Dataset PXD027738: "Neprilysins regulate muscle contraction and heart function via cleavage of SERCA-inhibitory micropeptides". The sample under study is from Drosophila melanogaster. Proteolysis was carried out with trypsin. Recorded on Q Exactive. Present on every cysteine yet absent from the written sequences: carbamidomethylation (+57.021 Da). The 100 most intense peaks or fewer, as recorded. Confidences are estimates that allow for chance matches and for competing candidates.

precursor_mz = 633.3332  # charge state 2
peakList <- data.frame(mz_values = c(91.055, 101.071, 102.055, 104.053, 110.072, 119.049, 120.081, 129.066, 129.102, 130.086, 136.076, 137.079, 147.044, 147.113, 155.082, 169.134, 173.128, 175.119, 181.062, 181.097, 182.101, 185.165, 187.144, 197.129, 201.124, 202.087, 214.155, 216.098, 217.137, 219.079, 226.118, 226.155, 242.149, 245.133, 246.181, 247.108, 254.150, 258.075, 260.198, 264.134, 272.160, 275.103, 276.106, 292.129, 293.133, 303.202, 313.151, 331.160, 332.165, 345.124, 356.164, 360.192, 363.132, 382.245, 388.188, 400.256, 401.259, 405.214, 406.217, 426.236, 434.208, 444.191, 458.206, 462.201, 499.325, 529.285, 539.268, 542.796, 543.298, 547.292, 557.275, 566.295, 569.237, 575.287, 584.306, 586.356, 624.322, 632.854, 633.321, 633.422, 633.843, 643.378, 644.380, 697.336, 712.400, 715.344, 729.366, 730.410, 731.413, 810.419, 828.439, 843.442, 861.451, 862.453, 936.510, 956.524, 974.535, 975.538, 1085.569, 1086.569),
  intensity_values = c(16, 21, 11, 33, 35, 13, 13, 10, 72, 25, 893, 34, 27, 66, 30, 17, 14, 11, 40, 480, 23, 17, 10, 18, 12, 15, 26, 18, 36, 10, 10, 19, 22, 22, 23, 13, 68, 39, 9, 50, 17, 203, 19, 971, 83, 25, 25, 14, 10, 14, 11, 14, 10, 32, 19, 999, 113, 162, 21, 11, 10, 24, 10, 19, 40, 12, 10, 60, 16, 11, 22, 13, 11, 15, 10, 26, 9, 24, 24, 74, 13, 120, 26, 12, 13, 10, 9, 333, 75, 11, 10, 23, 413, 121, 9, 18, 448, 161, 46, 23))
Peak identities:
ion	m/z
imm. Q	101.071
imm. M	104.053
y1-H2O	129.102
y1-NH3	130.086
imm. Y	136.076
imm. Y iso1	137.079
y1	147.113
int PG	155.082
int VP-CO	169.134
int VP	197.129
int QI-CO	214.155
int IM-CO	217.137
int MS	219.079
int QI	242.149
int IM	245.133
y2	246.181
int VPG	254.150
a2	264.134
b2-NH3	275.103
b2-NH3 iso1	276.106
b2	292.129
b2 iso1	293.133
y3	303.202
int SGSV	331.160
int IMS	332.165
int MSGS	363.132
y4-H2O	382.245
b3-NH3	388.188
y4	400.256
y4 iso1	401.259
b3	405.214
b3 iso1	406.217
y5	499.325
y11-H2O++	542.796
y11-H2O++ iso1	543.298
y6	586.356
prec-H2O++	624.322
y7	643.378
y7 iso1	644.380
y8-H2O	712.400
y8	730.410
y8 iso1	731.413
y9-H2O	843.442
y9	861.451
y9 iso1	862.453
y10-H2O	956.524
y10	974.535
y10 iso1	975.538
y11-NH3	1085.569
y11-NH3 iso1	1086.569
Rank 1: YQIMSGSVPGVK (99%)
Mods: none
Chemical formula: C56H92N14O17S
Theoretical neutral mass: 1264.6486 Da
Error: +2.6 ppm
Bond coverage: 10 of 11
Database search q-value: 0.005
Order not shown by the fragments: Y1-Q2